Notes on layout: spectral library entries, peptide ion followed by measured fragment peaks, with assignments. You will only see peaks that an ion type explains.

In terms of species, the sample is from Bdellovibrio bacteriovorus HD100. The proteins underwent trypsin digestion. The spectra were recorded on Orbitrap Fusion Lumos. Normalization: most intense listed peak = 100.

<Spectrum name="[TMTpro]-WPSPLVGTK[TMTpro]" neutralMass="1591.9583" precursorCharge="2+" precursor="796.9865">
<mzs>305.214 395.228 451.319 459.801 463.299 491.293 552.369 609.388 675.381 708.457 885.513 918.591 984.580 1005.619 1084.673 1102.677</mzs>
<intensities>43 11 44 10 64 100 9 55 20 27 13 49 12 12 5 73</intensities>
<ion>"intact tag" "int(PSPL)" "y1" "y6++" "a1" "b1" "y2" "y3" "b3" "y4" "b5" "y6" "b6" "y7" "y8-H2O" "y8"</ion>
</Spectrum>
Est. probability: 99%

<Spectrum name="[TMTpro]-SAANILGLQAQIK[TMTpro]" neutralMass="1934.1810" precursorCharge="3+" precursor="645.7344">
<mzs>200.103 242.149 299.170 305.215 328.160 392.246 437.769 451.319 463.285 522.820 534.320 564.403 620.367 648.363 674.449 675.435 692.461 733.452 761.446 763.497 874.530 891.559 931.550 1044.637 1061.670</mzs>
<intensities>3 5 6 7 4 4 20 86 8 4 15 43 4 100 3 11 23 10 65 34 26 9 42 13 5</intensities>
<ion>"int(QA)" "int(LQ)" "int(ANI)" "intact tag" "int(QAQ)" "b1" "y5-NH3++" "y1" "b2" "y7-NH3++" "b3" "y2" "a4" "b4" "y3-H2O" "y3-NH3" "y3" "a5" "b5" "y4" "b6" "y5" "b7" "b8" "y7"</ion>
</Spectrum>
Est. probability: 99%

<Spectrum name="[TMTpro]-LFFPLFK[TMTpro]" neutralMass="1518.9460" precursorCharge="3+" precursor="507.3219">
<mzs>120.080 183.148 211.143 299.697 305.213 358.210 390.302 404.765 418.297 451.319 537.371 565.365 598.387 684.438 711.474 712.432 808.520 894.580 922.569</mzs>
<intensities>51 16 8 1 7 1 9 3 41 52 10 100 83 26 18 93 10 2 2</intensities>
<ion>"imm(F)" "int(PL-CO)" "int(PL)" "y2++" "intact tag" "int(FPL)" "a1" "y4++" "b1" "y1" "a2" "b2" "y2" "a3" "y3" "b3" "y4" "a5" "b5"</ion>
</Spectrum>
Est. probability: 99%

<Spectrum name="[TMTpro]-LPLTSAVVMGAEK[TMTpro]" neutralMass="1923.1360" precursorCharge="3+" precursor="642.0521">
<mzs>203.121 231.115 260.106 281.678 288.136 305.214 390.303 418.298 451.319 515.351 562.351 569.327 580.361 600.439 628.434 651.398 690.410 708.420 711.472 729.481 798.503 816.515 839.459 869.539 887.550 938.528 958.624 986.620 1037.593 1085.688</mzs>
<intensities>5 3 5 3 9 8 6 63 69 2 7 2 60 3 39 36 3 100 15 20 43 13 48 15 71 11 3 32 3 5</intensities>
<ion>"int(VM-CO)" "int(VM)" "int(MGA)" "y2-H2O++" "int(VMG)" "intact tag" "a1" "b1" "y1" "b2" "y2-H2O" "int(PLTSAV)" "y2" "a3" "b3" "y3" "y4-H2O" "y4" "b4-H2O" "b4" "b5-H2O" "b5" "y5" "b6-H2O" "b6" "y6" "a7" "b7" "y7" "b8"</ion>
</Spectrum>
Est. probability: 99%

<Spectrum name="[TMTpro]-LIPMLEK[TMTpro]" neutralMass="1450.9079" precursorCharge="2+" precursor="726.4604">
<mzs>201.105 229.101 305.214 342.185 390.303 418.298 451.320 471.228 503.388 531.382 562.349 580.363 693.447 759.478 824.486 844.566 872.556 903.535 921.539 1001.604 1034.622</mzs>
<intensities>2 2 20 3 25 100 35 4 9 75 3 16 16 8 8 2 6 2 99 6 16</intensities>
<ion>"int(PM-CO)" "int(PM)" "intact tag" "int(IPM)" "a1" "b1" "y1" "int(PMLE)" "a2" "b2" "y2-H2O" "y2" "y3" "b4" "y4" "a5" "b5" "y5-H2O" "y5" "b6" "y6"</ion>
</Spectrum>
Est. probability: 99%